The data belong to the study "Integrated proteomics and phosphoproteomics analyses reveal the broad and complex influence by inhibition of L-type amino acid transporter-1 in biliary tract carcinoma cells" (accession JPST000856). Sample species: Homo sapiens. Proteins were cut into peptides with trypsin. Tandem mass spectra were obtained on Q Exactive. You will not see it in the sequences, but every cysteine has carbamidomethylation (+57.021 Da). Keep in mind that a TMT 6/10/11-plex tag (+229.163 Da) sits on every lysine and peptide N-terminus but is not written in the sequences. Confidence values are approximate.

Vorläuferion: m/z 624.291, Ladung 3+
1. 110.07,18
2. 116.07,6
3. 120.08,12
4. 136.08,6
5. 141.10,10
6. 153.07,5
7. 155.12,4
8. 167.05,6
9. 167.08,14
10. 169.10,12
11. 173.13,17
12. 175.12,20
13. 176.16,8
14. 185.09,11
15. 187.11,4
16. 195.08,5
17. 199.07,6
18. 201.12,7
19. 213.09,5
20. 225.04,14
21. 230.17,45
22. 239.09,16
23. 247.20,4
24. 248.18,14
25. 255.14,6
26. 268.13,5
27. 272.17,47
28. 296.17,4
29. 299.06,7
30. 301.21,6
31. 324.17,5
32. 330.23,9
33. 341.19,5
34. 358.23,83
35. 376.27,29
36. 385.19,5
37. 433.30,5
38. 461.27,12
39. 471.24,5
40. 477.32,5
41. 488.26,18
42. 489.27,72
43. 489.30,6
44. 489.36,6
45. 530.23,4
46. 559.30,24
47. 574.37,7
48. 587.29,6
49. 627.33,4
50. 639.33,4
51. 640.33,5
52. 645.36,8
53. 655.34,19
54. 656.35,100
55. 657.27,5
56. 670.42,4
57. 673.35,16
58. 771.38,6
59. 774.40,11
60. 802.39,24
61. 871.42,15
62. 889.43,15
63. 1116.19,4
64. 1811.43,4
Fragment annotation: 175.12 (y1 +R); 272.17 (y2 +P); 657.27 (y5 +AFS[+79.9663]); 358.23 (b1 +Q); 489.27 (b2 +M); 673.35 (b4 +PS); 802.39 (b5 +E); 889.43 (b6 +S); 255.14 (y2-17); 341.19 (y3-98); 488.26 (y4-98); 559.30 (y5-98); 656.35 (y6-98); 771.38 (y7-98); 655.34 (b4-18); 871.42 (b6-18); 330.23 (a1); 461.27 (a2); 645.36 (a4); 774.40 (a5); 141.10 (PA-28 internal); 167.08 (PS-18 internal); 169.10 (PA internal); 173.13 (SL-28 internal); 185.09 (PS internal); 201.12 (SL internal); 213.09 (DP internal); 120.08 (imm. F); 230.17 (cleaved tag)
Plausible peptides:
  QMPSESLDPAFS[+79.9663]PR, probability 0.99
Calculated mass: 1869.8535 Da
Share of listed intensity explained: 73%
Bond coverage: 8 of 13
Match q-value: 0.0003
Species: Homo sapiens
Measured neutral mass: 1869.851 Da
Order not fixed by the main ion series: P3-S4, L7-P9, A10-S12